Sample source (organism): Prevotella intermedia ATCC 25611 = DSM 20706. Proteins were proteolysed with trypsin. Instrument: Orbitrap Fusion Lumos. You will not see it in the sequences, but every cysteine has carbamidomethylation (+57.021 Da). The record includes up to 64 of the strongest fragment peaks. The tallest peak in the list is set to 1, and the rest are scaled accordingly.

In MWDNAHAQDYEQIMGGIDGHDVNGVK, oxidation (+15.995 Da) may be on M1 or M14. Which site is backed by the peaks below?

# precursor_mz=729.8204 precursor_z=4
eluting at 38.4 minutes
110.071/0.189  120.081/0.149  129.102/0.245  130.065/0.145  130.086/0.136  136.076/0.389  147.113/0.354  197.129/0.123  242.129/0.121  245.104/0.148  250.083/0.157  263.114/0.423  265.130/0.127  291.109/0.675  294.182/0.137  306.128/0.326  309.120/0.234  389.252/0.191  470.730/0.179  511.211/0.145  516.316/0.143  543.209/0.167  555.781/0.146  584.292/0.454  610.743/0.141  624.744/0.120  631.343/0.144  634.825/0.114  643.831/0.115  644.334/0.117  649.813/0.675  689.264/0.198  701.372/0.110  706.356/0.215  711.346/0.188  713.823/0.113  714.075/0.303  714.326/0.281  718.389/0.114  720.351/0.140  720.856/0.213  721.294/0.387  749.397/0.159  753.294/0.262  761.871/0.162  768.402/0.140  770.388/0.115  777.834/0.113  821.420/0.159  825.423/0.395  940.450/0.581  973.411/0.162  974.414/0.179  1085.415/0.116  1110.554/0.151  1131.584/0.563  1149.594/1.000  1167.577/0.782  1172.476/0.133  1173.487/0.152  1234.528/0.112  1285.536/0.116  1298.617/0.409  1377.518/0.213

ion(s): y13²⁺ at 649.813, b12²⁺ at 753.294 and y13 at 1298.617 | fits: M1 | does not fit: M14. The modified site is M1, giving M[Oxidation]WDNAHAQDYEQIMGGIDGHDVNGVK.

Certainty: 0.99
Labelled peaks: 1167.577 = y12, 649.813 = y13²⁺, 940.450 = y9, 584.292 = y12²⁺, 1298.617 = y13, 825.423 = y8, 136.076 = Imm-Y, 147.113 = y1, 306.128 = a2, 714.075 = parent-CH4SO⁴⁺ isotope, 714.326 = parent-CH4SO⁴⁺ 2nd isotope, 753.294 = b12²⁺, 129.102 = y1-H2O, 706.356 = y14²⁺, 1377.518 = b11, 689.264 = b11²⁺, 110.071 = Imm-H, 470.730 = y9²⁺, 543.209 = b9²⁺, 761.871 = y15-NH3²⁺, 1110.554 = y11, 555.781 = y11²⁺, 631.343 = y6, 516.316 = y5, 768.402 = y7, 130.086 = y1-NH3, 624.744 = b10²⁺, 1085.415 = b9, 770.388 = y15²⁺, 713.823 = parent-CH4SO⁴⁺